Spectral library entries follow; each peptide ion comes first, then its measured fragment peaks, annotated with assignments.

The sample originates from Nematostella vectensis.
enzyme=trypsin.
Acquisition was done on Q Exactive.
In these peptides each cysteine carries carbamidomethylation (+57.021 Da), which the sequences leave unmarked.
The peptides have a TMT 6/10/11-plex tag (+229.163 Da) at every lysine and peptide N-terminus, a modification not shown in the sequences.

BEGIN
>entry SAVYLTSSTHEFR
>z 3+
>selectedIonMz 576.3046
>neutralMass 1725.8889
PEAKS
• 487.306, 100 (b3)
• 650.368, 91 (b4)
• 136.075, 87 (imm. Y)
• 388.238, 34 (b2)
• 110.071, 31 (imm. H)
• 964.444, 31 (y8)
• 863.397, 29 (y7)
• 322.186, 29 (y2)
• 588.286, 27 (y4)
• 175.118, 23 (y1)
• 230.169, 22 (whole tag)
• 776.366, 22 (y6)
• 763.452, 20 (b5)
• 689.334, 15 (y5)
• 451.228, 14 (y3)
• 459.311, 13 (a3)
• 622.374, 11 (a4)
• 112.087, 8 (imm. R-NH3)
• 248.180, 8
• 376.275, 8
• 267.108, 7 (internal HE)
• 239.113, 6 (internal TH)
• 1066.589, 6
• 158.092, 6 (y1-NH3)
• 360.243, 5 (a2)
• 317.201, 5 (b1)
• 864.498, 5 (b6)
• 1087.656, 5
• 171.076, 5
• 161.091, 4
• 1077.527, 4 (y9)
• 846.486, 4 (b6-H2O)
• 197.128, 4
• 542.220, 4
• 176.159, 4
• 946.435, 3 (y8-H2O)
• 143.081, 3
• 994.556, 3
• 249.159, 3
• 571.259, 3 (y4-NH3)
END
Reliability: near certain

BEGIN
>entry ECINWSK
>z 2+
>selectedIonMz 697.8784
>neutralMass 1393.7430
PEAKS
• 230.169, 100 (whole tag)
• 1238.617, 63
• 376.274, 29 (y1)
• 140.047, 26
• 110.071, 22
• 1237.618, 21
• 176.159, 16
• 666.412, 15
• 248.180, 13
• 463.306, 13 (y2)
• 359.212, 13 (b1)
• 175.118, 12
• 519.242, 12 (b2)
• 331.217, 11 (a1)
• 746.365, 11 (b4)
• 689.862, 10
• 188.159, 10
• 968.495, 9
• 539.337, 9
• 763.425, 9 (y4)
• 649.387, 8 (y3)
• 1037.547, 8
• 604.330, 6 (a3)
• 933.446, 6
• 627.308, 6
• 158.136, 6
• 712.396, 6
• 369.210, 6
• 136.075, 5
• 1166.580, 5
• 491.248, 5 (a2)
• 1220.594, 5
• 168.065, 5
• 307.104, 5
• 905.455, 4
• 740.391, 4
• 632.324, 4 (b3)
• 689.369, 4 (precursor-NH3(2+))
• 370.699, 4
• 343.252, 4
END
Reliability: near certain

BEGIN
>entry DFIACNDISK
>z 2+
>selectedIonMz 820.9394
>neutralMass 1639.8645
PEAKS
• 230.169, 100 (whole tag)
• 492.264, 75 (b2)
• 345.196, 75 (b1)
• 1483.737, 65
• 1065.483, 58 (b7)
• 576.390, 56 (y3)
• 605.347, 54 (b3)
• 1036.525, 49 (y7)
• 463.306, 47 (y2)
• 376.274, 36 (y1)
• 676.384, 35 (b4)
• 464.269, 27 (a2)
• 965.490, 26 (y6)
• 577.353, 22 (a3)
• 1482.740, 21
• 140.047, 21
• 1296.676, 18 (y9)
• 176.159, 18
• 805.458, 15 (y5)
• 1149.608, 14 (y8)
• 1178.566, 14 (b8)
• 273.211, 12
• 248.180, 11
• 1622.856, 11
• 836.414, 11 (b5)
• 188.159, 11
• 691.415, 10 (y4)
• 1465.719, 10
• 1411.705, 9
• 950.454, 8 (b6)
• 1265.601, 8 (b9)
• 808.420, 7 (a5)
• 767.441, 7
• 110.071, 6
• 1283.611, 5
• 461.143, 5 (internal ACND)
• 266.078, 5
• 307.104, 5
• 168.065, 5
• 648.389, 5 (a4)
END
Reliability: near certain